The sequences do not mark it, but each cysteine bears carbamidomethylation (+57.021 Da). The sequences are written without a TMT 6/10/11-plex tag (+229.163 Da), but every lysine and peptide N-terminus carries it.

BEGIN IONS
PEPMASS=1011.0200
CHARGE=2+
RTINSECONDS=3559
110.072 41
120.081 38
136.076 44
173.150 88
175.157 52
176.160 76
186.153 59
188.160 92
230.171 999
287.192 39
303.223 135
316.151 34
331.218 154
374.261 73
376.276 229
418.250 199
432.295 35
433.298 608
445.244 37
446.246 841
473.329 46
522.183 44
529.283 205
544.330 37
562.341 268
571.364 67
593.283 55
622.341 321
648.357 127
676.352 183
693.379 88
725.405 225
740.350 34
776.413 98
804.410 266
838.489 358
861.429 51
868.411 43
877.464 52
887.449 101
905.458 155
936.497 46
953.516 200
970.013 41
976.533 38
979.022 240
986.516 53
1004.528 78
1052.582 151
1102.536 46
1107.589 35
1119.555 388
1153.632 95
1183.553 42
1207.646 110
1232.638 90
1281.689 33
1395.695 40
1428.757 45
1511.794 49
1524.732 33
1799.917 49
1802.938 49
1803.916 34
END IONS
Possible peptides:
1) TDM[Oxidation]FQTVDLYEGK, high, 99%
Mods: oxidation on M3 | Chemical formula: C84[13C]8H143N17[15N]2O29S | Precursor error: +1.3 ppm | Matched intensity: 76% | Backbone bonds with an ion: 12 of 12
What each peak is:
120.081: immonium F
136.076: immonium Y
230.171: tag ion
303.223: a1
316.151: int. TVD
331.218: b1
376.276: y1
418.250: a2
433.298: y2
446.246: b2
529.283: b3-CH4SO
544.330: y3-H2O
562.341: y3
593.283: b3
676.352: b4-CH4SO
725.405: y4
740.350: b4
804.410: b5-CH4SO
838.489: y5
868.411: b5
905.458: b6-CH4SO
936.497: y6-NH3
953.516: y6
979.022: p-CH4SO++
1004.528: b7-CH4SO
1052.582: y7
1119.555: b8-CH4SO
1153.632: y8
1183.553: b8
1232.638: b9-CH4SO
1281.689: y9
1395.695: b10-CH4SO
1428.757: y10
1511.794: y11-CH4SO

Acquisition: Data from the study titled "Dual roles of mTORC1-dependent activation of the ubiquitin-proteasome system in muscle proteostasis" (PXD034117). Sampled organism(s): Mus musculus. Peptides were produced with trypsin as the protease. The peptides were measured on Q Exactive HF.